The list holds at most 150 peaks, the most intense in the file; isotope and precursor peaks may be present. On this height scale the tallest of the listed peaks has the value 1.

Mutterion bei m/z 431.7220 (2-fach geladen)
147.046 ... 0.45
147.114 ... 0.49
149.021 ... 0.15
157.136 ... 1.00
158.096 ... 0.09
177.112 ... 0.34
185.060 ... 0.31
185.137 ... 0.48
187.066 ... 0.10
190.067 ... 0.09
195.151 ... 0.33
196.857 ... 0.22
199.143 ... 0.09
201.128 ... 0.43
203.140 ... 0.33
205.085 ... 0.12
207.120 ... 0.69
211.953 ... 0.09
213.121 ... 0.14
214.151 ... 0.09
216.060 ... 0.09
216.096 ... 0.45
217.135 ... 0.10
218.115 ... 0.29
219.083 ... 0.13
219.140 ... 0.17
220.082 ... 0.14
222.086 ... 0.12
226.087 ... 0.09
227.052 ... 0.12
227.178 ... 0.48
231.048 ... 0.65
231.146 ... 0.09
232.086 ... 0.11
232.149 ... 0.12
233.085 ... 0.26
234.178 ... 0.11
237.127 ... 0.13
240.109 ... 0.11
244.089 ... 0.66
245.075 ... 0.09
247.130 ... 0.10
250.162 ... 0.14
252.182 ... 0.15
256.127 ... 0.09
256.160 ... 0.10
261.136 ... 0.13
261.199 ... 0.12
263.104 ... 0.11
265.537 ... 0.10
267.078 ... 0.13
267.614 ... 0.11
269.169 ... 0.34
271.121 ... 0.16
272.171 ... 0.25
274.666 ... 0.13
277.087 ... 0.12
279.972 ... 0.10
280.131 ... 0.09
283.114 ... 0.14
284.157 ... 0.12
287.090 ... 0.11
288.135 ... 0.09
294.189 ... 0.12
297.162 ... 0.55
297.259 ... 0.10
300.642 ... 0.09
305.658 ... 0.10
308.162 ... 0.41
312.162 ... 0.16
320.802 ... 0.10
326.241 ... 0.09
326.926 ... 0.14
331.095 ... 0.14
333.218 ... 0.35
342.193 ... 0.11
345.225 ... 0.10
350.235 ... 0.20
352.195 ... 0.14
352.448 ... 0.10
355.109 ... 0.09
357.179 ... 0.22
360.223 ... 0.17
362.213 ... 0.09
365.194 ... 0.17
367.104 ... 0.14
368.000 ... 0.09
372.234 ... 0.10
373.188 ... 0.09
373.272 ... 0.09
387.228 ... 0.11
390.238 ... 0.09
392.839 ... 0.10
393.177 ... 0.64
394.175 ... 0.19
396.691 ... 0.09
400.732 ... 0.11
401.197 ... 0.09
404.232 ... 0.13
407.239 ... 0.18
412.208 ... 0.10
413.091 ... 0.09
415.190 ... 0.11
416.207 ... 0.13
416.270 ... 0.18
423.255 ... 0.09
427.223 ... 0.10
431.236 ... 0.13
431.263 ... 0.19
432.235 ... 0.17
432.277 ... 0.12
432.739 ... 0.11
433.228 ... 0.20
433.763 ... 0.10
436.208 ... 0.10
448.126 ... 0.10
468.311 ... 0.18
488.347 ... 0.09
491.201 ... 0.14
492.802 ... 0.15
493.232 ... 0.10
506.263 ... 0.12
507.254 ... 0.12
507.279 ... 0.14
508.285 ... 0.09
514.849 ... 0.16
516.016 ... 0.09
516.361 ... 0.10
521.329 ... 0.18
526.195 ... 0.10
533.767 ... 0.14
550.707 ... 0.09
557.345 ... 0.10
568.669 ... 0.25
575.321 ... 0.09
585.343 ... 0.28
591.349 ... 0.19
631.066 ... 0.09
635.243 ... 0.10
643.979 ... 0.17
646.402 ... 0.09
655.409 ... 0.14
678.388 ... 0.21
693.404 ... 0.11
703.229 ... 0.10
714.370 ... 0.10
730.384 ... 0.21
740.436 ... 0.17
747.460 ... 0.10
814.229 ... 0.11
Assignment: DQLIDMK, 0.70 / something else, 0.30
Fragment assignments: 147.114 [y1] | 393.177 [y3] | 506.263 [y4] | 244.089 [b2] | 357.179 [b3] | 730.384 [y6-NH3] | 216.096 [a2]

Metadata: Digestion enzyme: trypsin.